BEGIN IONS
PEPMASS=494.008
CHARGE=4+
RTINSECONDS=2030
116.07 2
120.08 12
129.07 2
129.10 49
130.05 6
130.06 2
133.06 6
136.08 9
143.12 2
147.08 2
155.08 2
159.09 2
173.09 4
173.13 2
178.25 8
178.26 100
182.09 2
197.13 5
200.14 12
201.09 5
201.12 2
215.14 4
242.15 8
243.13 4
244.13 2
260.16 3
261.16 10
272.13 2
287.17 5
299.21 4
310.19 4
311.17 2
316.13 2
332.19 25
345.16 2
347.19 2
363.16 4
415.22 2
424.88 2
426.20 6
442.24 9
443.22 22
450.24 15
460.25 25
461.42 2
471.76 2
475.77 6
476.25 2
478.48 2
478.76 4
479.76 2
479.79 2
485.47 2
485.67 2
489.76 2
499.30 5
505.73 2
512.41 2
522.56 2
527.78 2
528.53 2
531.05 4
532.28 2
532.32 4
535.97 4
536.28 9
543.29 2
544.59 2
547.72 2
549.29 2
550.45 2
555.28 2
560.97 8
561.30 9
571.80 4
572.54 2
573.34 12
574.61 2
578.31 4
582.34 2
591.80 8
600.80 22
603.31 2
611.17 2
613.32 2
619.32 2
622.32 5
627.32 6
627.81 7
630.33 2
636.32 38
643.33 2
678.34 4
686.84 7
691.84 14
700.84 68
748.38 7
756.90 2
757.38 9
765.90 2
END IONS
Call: DRVKKEWEEAELQAKN
Confidence: 0.99
Mods: none
Share of listed intensity explained: 48%
Bond coverage: 11 of 15
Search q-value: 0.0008
Source protein: Amyloid beta precursor like protein 2 (APLP2, Q06481)
Neutral mass: 1972.003 Da
Peak labels:
ion	m/z
b11^2	700.84
b10^2	636.32
y3	332.19
y4	460.25
y4-17	443.22
b9^2	600.80
b11-18^2	691.84
internal AK	200.14
y5	573.34
y2	261.16
b12^2	757.38
b8^2	536.28
y4-18	442.24
internal LQ	242.15
b9-18^2	591.80
b12-18^2	748.38
b10-17^2	627.81
y1	133.06
b10-18^2	627.32
internal EA	201.09
y5^2	287.17
b4	499.30
internal EL	243.13
internal EL-28	215.14
internal EA-28	173.09
imm(W)	159.09
y2-17	244.13
b2	272.13
b7^2	471.76
internal EW	316.13

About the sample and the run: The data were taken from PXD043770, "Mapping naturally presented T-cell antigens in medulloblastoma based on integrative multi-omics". Material from Homo sapiens was analysed. Sample conditions: material: brain tumor tissue; clinical group: medulloblastoma; extract: HLA class II immunoprecipitation (Tü39 and L243). Measurement was carried out with no protease digestion. Acquisition details: instrument Orbitrap Fusion Lumos, fragmentation HCD.